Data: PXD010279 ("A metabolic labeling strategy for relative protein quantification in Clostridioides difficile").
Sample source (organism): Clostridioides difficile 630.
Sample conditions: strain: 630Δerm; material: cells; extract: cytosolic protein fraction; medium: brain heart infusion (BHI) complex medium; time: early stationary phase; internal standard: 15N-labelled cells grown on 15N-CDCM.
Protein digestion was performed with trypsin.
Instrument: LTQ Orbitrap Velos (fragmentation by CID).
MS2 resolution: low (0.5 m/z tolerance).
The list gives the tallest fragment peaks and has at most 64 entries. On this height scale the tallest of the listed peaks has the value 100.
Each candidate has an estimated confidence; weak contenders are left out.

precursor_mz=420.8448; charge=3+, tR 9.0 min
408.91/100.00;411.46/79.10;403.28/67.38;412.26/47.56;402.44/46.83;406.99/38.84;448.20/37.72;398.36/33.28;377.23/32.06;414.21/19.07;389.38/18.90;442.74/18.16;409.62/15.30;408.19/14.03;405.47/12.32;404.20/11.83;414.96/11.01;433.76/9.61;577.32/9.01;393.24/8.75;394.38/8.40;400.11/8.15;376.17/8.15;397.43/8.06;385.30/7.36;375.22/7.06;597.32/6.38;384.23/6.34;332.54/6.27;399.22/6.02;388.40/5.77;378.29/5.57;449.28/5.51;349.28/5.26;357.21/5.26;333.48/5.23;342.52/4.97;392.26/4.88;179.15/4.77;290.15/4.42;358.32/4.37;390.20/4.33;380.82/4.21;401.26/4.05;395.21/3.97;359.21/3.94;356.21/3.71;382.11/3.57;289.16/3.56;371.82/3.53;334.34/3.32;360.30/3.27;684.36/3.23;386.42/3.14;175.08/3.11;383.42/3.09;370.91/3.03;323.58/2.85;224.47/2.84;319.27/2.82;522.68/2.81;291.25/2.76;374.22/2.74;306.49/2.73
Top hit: NNHSGSSEASDR
Confidence in the match: 99%
Theoretical neutral mass: 1259.5127 Da
Intensity explained: 26%
Backbone bonds with an ion: 6 of 11
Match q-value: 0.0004
From protein: Penicillin-binding protein 1A (CD630_07810, Q189X7)
Observed mass: 1259.513 Da
Fragment assignments:
y1	175.08
y7^2+	376.17
y3	377.23
y3 13C	378.29
b8-H2O^2+	398.36
b8^2+	406.99
precursor-H2O^3+	414.96
b9-H2O^2+	433.76
b9^2+	442.74
y4 or y9^2+	448.20
y5	577.32
b6	597.32
b7	684.36